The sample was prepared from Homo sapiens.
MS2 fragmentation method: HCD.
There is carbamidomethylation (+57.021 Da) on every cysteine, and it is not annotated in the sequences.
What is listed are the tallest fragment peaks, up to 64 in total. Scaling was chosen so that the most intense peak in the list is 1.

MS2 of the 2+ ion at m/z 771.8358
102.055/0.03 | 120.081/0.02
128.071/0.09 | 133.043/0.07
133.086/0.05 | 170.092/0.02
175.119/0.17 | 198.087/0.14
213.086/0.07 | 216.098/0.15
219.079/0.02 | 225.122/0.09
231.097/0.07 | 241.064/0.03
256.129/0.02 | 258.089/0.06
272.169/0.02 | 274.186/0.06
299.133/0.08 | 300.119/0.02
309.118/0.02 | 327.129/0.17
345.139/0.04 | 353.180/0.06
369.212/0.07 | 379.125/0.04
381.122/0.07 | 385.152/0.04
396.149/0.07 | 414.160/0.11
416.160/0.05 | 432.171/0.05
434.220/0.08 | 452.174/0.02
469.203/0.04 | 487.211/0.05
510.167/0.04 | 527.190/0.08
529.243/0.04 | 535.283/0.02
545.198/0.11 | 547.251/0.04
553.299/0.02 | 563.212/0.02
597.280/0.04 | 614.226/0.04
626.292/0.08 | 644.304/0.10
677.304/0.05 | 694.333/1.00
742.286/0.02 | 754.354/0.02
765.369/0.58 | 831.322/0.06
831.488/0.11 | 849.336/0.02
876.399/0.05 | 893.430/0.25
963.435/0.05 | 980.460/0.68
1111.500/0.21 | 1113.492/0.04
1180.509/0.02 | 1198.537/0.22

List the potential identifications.
GGTESMSQAPYCVR - 0.99

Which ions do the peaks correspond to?
  102.055 imm. E
  133.043 imm. C(cam)
  175.119 y1
  198.087 b3-H2O
  213.086 internal TE-H2O
  216.098 b3
  219.079 internal SM
  231.097 internal TE
  274.186 y2
  327.129 b4-H2O
  345.139 b4
  414.160 b5-H2O
  432.171 b5
  434.220 y3
  545.198 b6-H2O
  547.251 y9-H2O++
  563.212 b6
  597.280 y4
  677.304 y5-NH3
  694.333 y5
  765.369 y6
  831.322 b9-H2O
  849.336 b9
  876.399 y7-NH3
  893.430 y7
  963.435 y8-NH3
  980.460 y8
  1111.500 y9
  1198.537 y10